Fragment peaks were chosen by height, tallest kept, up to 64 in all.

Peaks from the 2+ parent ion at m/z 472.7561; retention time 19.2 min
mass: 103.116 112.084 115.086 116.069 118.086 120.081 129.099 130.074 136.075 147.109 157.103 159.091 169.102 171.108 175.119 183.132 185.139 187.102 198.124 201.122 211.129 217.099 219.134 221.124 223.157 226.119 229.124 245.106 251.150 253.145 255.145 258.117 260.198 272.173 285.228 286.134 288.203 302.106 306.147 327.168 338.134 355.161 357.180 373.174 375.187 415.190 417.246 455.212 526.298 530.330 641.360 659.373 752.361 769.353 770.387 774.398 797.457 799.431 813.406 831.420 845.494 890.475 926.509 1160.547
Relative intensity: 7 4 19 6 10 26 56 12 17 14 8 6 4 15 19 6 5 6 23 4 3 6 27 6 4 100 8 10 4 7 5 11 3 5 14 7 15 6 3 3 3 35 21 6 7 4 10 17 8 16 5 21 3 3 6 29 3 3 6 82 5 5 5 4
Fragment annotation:
- y1, 175.119
- y2, 288.203
- y3, 417.246
- y4, 530.330
- y5, 659.373
- y6, 774.398
- y7, 831.420
- b7, 770.387
- y5-H2O, 641.360
- y7-H2O, 813.406
Proposed sequence: LGDEIEIR, probability 0.99
Chemical formula: C40H69N11O15; Error: +0.2 ppm; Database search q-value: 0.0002

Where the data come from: The proteins had been digested by trypsin.